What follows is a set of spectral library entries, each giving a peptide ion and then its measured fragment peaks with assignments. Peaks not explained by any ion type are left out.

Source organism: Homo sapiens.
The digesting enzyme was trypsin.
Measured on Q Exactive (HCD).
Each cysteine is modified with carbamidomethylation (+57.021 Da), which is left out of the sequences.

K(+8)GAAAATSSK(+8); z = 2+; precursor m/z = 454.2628
137.117; 1.00 "y1-H2O"
155.128; 0.57 "y1"
200.103; 0.24 "internal-GAA"
242.160; 0.11 "y2"
445.253; 0.08 "precursor-H2O 2+"
501.273; 0.09 "y5"
643.352; 0.08 "y7"
714.385; 0.08 "y8"
771.403; 0.33 "y9"
Probability correct: 99%